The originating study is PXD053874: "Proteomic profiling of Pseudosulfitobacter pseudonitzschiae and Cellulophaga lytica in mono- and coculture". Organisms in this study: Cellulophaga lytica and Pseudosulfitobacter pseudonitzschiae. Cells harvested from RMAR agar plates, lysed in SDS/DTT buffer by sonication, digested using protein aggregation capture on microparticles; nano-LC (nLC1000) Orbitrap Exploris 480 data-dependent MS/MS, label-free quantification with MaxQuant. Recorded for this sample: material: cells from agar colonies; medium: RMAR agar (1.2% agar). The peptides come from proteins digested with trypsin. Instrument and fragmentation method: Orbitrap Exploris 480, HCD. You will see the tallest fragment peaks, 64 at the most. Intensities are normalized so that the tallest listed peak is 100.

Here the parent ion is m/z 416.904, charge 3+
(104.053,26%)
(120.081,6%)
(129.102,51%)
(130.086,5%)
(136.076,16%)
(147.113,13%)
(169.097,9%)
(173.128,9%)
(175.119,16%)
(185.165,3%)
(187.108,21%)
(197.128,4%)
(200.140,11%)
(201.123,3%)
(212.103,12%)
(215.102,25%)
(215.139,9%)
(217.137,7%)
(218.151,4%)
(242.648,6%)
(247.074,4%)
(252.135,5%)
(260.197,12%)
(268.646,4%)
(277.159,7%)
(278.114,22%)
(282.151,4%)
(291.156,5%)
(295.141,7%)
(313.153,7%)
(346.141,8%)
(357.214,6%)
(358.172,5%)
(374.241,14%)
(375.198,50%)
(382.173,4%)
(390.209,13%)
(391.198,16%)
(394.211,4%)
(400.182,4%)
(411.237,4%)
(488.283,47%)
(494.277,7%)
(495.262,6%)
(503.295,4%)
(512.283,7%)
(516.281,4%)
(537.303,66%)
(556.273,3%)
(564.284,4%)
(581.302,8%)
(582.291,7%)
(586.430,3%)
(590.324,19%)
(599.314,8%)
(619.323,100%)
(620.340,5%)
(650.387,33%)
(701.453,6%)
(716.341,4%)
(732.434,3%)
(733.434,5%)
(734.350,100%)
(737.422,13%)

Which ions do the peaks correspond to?
y1-H2O	129.102
y1-NH3	130.086
Imm-Y	136.076
y1	147.113
b2	200.140
y2	260.197
b6-H2O^2+	291.156
int. PNT-H2O	295.141
int. PNT	313.153
y3-NH3	357.214
y3	374.241
int. IYN	391.198
b4-NH3	394.211
int. PNTS	400.182
b4	411.237
b5-H2O	494.277
b9^2+	495.262
b5	512.283
y9-H2O^2+	516.281
y4	537.303
b6-H2O	581.302
b6-NH3	582.291
b6	599.314
y5	650.387
y6	737.422

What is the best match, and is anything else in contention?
{"AKPNTSIYNIK": "99%"}
Another precursor seems to contribute: VDMIAER/2 at m/z 417.21, with y1 175.119, b2 215.102, b3 346.141, y3 375.198, y4 488.283, y5 619.323, y6 734.350